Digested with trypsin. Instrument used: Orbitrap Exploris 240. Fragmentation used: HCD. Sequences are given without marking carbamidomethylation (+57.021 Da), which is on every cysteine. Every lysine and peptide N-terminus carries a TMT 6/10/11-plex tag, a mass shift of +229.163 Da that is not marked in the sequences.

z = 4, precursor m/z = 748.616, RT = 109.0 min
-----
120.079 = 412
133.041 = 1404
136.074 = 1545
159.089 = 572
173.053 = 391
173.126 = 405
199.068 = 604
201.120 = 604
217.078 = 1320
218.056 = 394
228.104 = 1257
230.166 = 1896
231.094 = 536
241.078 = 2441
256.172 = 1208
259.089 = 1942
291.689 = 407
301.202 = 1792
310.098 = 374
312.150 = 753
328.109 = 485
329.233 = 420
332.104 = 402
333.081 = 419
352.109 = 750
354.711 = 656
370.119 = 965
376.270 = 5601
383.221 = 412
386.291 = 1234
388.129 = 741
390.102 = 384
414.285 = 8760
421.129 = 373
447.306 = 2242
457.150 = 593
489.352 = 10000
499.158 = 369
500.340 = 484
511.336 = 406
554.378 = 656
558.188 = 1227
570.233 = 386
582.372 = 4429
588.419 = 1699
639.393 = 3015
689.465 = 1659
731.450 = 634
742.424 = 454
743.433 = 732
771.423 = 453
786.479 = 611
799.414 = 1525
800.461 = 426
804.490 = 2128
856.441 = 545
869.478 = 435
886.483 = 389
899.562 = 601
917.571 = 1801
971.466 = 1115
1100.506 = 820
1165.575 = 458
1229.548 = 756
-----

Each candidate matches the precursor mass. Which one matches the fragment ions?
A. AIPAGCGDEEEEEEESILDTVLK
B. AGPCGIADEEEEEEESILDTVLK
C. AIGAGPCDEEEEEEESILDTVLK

The peptide is AIPAGCGDEEEEEEESILDTVLK (A). Matched b and y ions: 15 for A, 11 for B and 12 for C.

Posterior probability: 0.99
Explained peaks: 133.041 [immonium C(cam)], 173.053 [internal-GD], 173.126 [internal-SI-CO], 199.068 [internal-ES-H2O], 201.120 [internal-SI], 217.078 [internal-ES], 218.056 [internal-GC], 230.166 [intact tag], 231.094 [internal-EE-CO], 241.078 [internal-EE-H2O], 259.089 [internal-EE], 301.202 [b1], 333.081 [internal-CGD], 370.119 [internal-EEE-H2O], 376.270 [y1], 386.291 [a2], 388.129 [internal-EEE], 390.102 [internal-GCGD], 414.285 [b2], 489.352 [y2], 511.336 [b3], 554.378 [a4], 558.188 [internal-PAGCGD], 582.372 [b4], 588.419 [y3], 639.393 [b5], 689.465 [y4], 771.423 [a6], 786.479 [y5-H2O], 799.414 [b6], 804.490 [y5], 856.441 [b7], 899.562 [y6-H2O], 917.571 [y6], 971.466 [b8], 1100.506 [b9], 1229.548 [b10]